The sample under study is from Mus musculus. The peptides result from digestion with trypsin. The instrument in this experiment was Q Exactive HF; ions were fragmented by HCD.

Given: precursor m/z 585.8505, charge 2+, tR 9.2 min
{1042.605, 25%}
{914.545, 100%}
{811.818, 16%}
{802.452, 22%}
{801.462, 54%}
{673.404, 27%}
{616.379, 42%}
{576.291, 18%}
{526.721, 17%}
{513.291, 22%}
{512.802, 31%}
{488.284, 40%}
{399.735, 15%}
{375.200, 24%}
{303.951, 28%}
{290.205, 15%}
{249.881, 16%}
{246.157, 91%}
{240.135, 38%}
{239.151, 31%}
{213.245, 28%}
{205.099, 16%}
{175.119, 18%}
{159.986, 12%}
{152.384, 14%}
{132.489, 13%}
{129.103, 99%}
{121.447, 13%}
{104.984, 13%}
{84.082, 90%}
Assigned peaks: 914.545 = y7 | 246.157 = y2 | 84.082 = K-NH3 immonium | 801.462 = y6 | 488.284 = y4 | 240.135 = b2-NH3 | 512.802 = y8-H2O(2+) | 239.151 = b2-H2O | 673.404 = y5 | 1042.605 = y8 | 375.200 = y3 | 513.291 = y8-NH3(2+) | 175.119 = y1
Interpretation: KQIQK(+57.02)LEAR
Certainty: 35%
Lower-ranked matches: KQLQK(+57.02)LEAR (confidence 35%)
I/L variants: identical fragment masses.
Precursor neutral mass: 1169.686 Da